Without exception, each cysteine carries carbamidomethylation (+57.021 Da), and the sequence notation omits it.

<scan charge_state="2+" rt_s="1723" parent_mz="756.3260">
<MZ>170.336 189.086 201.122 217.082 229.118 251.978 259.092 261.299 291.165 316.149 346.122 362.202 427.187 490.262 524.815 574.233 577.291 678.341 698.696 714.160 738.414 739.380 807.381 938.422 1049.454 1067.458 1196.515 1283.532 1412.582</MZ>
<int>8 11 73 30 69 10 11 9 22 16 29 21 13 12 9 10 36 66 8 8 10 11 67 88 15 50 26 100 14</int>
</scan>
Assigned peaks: 291.165: y3; 362.202: y4; 490.262: y5; 577.291: y6; 678.341: y7; 807.381: y8; 938.422: y9; 1067.458: y10; 1196.515: y11; 1283.532: y12; 1412.582: y13; 229.118: b2; 316.149: b3; 574.233: b5; 1049.454: y10-H2O; 201.122: a2; 189.086: int TS; 217.082: int ES; 259.092: int EE; 346.122: int ESE
Rank 1: VESEEMETSQAGSK [very strong, 99%]
Mods: none
Formula: C59H98N16O28S
Error: -5.5 ppm
Bond coverage: 11 of 13
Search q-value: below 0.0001
Measured neutral mass: 1510.637 Da

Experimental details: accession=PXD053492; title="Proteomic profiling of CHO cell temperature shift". The sample analysed here came from Cricetulus griseus. Recorded for this sample: strain: CHO-K1 (monoclonal antibody producing); material: cells; medium: SFM-II; treatment: temperature shift to 31 °C. Cleaved with trypsin. How were the spectra acquired? On Orbitrap Eclipse, using HCD.